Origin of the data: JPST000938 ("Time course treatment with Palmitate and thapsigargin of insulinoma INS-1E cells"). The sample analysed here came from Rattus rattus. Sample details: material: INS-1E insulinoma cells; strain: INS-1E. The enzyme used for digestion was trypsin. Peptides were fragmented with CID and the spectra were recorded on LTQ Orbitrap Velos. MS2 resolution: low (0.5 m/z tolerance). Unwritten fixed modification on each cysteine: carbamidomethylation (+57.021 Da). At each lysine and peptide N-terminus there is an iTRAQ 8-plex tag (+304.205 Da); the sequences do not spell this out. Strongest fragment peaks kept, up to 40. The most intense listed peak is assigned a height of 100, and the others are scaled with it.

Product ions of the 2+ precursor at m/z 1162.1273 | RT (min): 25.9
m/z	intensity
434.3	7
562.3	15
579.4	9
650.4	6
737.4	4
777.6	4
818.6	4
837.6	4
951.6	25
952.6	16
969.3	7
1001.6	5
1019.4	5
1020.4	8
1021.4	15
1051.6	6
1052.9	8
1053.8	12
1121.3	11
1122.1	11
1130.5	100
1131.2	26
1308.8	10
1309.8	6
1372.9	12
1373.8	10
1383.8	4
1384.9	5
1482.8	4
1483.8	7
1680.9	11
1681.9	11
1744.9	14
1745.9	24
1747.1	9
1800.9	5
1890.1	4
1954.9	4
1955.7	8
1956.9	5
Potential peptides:
- ESESVDKVM[Oxidation]DQK - confident, 99%
Mods: oxidation on M9
Precursor mass error: -4.5 ppm
Matched intensity: 30%
Bonds covered: 7 of 11
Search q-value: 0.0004
Measured neutral mass: 2322.240 Da
Order not fixed by the main ion series: S2-E3, V5-D6, M9-D10, Q11-K12
Marked peaks: 434.3 [b1], 562.3 [y2-NH3], 579.4 [y2], 650.4 [b3], 737.4 [b4], 818.6 [b5-H2O], 837.6 [y9 2+], 951.6 [b6], 952.6 [b6 isotope], 1372.9 [y6], 1373.8 [y6 isotope], 1383.8 [b7], 1482.8 [b8], 1744.9 [b10], 1890.1 [y11]